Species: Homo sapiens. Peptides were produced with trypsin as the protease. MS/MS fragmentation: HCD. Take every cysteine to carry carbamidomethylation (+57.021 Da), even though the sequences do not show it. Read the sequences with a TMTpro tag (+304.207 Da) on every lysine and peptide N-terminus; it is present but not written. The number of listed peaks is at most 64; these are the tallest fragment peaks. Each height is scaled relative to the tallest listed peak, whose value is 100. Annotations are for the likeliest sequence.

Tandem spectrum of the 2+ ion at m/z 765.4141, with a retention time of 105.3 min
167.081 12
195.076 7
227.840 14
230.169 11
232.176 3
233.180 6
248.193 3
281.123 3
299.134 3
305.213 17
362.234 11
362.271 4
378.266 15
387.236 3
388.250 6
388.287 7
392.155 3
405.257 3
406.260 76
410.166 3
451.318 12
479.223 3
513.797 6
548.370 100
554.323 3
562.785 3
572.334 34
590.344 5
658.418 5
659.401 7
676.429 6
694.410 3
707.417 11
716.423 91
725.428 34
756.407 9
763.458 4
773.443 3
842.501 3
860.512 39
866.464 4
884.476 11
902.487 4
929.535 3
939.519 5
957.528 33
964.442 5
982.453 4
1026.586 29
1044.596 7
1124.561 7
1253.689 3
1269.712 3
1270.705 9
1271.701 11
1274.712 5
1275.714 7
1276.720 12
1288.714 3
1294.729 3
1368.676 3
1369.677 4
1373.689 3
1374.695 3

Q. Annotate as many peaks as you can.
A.
  451.32 y1 +K
  548.37 y2 +P
  676.43 y3 +Q
  763.46 y4 +S
  860.51 y5 +P
  1124.56 y7 +PS(+79.97)
  562.79 y7(2+)
  406.26 b1 +T
  982.45 b6
  658.42 y3-18
  659.40 y3-17
  842.50 y5-18
  929.54 y6-98
  1026.59 y7-98
  513.80 y7-98(2+)
  572.33 b3-98
  884.48 b6-98
  964.44 b6-18
  378.27 a1
  716.42 parent-98(2+)
  756.41 parent-18(2+)
  305.21 intact tag

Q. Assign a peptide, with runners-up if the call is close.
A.
* TPS(+79.97)PSQPK - 99%

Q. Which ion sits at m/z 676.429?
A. It is y3 at m/z 676.429: the last 3 residues (QPK), charge 1+.

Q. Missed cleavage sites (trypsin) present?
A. Zero.